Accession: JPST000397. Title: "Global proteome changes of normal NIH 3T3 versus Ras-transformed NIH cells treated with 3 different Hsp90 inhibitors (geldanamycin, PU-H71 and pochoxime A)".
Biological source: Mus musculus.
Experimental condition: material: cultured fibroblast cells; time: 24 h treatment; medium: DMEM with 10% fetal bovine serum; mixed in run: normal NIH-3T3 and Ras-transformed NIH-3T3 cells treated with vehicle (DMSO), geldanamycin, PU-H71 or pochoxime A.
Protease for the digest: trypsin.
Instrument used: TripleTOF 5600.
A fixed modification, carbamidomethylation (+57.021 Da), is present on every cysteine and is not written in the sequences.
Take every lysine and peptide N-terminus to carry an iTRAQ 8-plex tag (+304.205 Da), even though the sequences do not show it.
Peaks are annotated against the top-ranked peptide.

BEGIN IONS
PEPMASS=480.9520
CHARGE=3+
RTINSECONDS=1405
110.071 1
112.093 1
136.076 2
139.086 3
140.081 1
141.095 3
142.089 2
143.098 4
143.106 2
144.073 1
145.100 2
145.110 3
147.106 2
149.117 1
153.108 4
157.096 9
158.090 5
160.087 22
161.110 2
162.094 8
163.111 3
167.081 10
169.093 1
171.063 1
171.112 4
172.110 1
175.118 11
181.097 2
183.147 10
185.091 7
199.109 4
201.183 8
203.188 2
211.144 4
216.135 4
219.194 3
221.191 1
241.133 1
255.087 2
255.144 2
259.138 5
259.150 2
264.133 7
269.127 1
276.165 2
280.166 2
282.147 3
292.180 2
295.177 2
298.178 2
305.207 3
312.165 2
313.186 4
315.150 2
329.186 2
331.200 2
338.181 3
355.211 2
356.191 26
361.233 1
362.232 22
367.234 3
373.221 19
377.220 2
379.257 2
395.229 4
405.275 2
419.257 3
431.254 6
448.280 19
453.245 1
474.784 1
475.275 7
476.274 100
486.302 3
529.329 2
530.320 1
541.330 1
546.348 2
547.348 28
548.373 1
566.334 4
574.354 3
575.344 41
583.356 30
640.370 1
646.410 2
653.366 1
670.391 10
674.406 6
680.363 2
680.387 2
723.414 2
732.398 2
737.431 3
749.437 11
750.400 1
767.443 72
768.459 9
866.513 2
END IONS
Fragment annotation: 157.096: int. PS-CO, 158.090: y1-NH3+, 167.081: int. PS-H2O, 171.112: int. PT-CO, 175.118: y1+, 181.097: int. PT-H2O, 183.147: int. PL-CO, 185.091: int. PS, 199.109: int. PT, 211.144: int. PL, 259.138: y2-NH3+, 276.165: y2+, 280.166: int. SPL-H2O, 292.180: y5++, 298.178: int. SPL, 313.186: int. NVV, 355.211: y3-H2O+, 356.191: y3-NH3+, 362.232: b1+, 373.221: y3+, 395.229: int. PSPL, 448.280: a2+, 474.784: y9-NH3++, 475.275: p-NH3+++, 476.274: b2+, 486.302: y4+, 547.348: a3+, 566.334: y5-NH3+, 575.344: b3+, 583.356: y5+, 653.366: y6-NH3+, 670.391: y6+, 674.406: b4+, 749.437: y7-H2O+, 750.400: y7-NH3+, 767.443: y7+, 866.513: y8+
Plausible peptides:
- GNVVPSPLPTR (99%)
Elemental formula: C57[13C]7H109N18[15N]O18
Calculated monoisotopic mass: 1439.8403 Da
Matched intensity: 73%
Bond coverage: 10 of 10
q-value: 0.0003
Protein match: Calcium-regulated heat stable protein 1 (Carhsp1, Q9CR86)
Location: 37-47
Neutral mass: 1439.834 Da
Residues the ladder does not order: none